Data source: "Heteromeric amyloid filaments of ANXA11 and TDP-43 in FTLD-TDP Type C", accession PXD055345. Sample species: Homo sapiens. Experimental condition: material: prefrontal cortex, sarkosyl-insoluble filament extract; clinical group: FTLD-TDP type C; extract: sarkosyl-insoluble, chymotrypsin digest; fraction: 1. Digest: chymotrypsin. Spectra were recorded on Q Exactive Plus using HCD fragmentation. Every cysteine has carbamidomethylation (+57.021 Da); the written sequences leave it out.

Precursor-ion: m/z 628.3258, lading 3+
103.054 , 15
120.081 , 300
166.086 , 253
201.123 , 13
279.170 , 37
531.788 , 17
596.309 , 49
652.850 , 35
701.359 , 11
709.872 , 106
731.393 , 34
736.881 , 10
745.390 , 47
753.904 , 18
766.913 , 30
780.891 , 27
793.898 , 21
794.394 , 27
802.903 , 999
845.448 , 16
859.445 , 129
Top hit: TSITRARFEELNADLF - 90%
Chemical formula: C83H131N23O27
Precursor error: -1.5 ppm
Explained intensity: 94%
Bond coverage: 7 of 15
Ions assigned: b14^2 at 802.903, F immonium at 120.081, y1 at 166.086, b15^2 at 859.445, b12^2 at 709.872, b10^2 at 596.309, b13^2 at 745.390, y2 at 279.170, b11^2 at 652.850, b14-NH3^2 at 794.394, b14-H2O^2 at 793.898, b9^2 at 531.788, internal SI at 201.123, b12-NH3^2 at 701.359, b13-NH3^2 at 736.881